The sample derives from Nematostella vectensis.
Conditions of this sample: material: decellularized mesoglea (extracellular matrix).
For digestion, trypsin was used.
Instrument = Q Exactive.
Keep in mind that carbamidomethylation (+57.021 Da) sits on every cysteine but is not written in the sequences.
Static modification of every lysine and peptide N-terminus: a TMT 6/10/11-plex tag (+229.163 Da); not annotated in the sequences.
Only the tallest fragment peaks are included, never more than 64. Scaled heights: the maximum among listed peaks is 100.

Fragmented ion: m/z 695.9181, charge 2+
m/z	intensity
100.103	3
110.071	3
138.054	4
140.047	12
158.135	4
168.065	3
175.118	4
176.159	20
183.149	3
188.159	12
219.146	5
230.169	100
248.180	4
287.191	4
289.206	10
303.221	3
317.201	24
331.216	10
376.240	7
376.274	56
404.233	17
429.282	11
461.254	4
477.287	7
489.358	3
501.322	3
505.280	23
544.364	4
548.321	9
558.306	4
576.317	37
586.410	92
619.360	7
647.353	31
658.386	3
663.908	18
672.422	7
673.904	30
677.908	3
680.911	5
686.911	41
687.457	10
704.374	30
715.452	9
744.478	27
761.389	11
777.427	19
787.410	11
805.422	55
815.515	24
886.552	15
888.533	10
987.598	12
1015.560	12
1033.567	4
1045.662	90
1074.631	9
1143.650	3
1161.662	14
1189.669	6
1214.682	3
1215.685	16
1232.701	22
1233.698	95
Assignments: 376.27 = y1 +K, 489.36 = y2 +L, 586.41 = y3 +P, 687.46 = y4 +T, 744.48 = y5 +G, 815.52 = y6 +A, 886.55 = y7 +A, 987.60 = y8 +T, 1074.63 = y9 +S, 317.20 = b1 +S, 404.23 = b2 +S, 505.28 = b3 +T, 576.32 = b4 +A, 647.35 = b5 +A, 704.37 = b6 +G, 805.42 = b7 +T, 1015.56 = b9 +PL, 558.31 = b4-H2O, 787.41 = b7-H2O, 289.21 = a1, 376.24 = a2, 477.29 = a3, 548.32 = a4, 619.36 = a5, 777.43 = a7, 686.91 = p-H2O 2+, 230.17 = tag ion
Rank 1: SSTAAGTPLK, 0.99
Formula: C55[13C]8H109N13[15N]2O19 | Calculated mass: 1389.8233 Da | Precursor mass error: -1.2 ppm | Bonds covered: 9 of 9 | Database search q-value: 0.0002 | Organism: Nematostella vectensis